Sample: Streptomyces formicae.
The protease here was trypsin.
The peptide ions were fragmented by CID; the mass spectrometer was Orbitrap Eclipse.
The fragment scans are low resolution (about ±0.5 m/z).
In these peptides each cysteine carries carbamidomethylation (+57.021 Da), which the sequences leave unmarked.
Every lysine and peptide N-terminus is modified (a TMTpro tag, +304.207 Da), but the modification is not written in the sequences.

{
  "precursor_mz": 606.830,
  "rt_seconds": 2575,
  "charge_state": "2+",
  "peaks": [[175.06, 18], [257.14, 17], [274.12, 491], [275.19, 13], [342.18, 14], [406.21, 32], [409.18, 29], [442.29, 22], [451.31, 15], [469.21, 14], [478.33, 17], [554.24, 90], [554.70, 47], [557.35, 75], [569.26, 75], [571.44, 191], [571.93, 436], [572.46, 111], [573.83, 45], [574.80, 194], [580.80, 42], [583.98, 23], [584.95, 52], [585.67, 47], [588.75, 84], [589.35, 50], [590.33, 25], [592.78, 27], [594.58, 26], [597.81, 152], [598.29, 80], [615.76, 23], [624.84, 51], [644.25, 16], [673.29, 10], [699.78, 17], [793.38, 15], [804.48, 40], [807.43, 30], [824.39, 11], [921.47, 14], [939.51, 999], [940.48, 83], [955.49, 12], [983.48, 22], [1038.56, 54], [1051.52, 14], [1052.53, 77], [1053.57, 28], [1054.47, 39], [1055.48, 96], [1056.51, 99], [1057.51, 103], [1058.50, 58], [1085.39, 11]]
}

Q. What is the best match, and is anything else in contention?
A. TYPASDVR (almost certain)

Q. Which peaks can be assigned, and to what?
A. 939.51 (b6), 274.12 (y2), 597.81 (p-H2O^2+), 940.48 (b6 isotope), 569.26 (b2), 1038.56 (b7), 406.21 (b1), 807.43 (y7), 175.06 (y1), 824.39 (b5)

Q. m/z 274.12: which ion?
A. m/z 274.12 is labelled y2, which refers to the last 2 residues (VR), charge 1+.

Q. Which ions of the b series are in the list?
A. b1, b2, b5, b6 and b7.

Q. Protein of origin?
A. Pyridoxal phosphate homeostasis protein (KY5_2060c, A0A291Q6A5), residues 41 to 48 (not unique: other genes encoding it, 1).

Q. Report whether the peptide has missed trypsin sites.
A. Zero.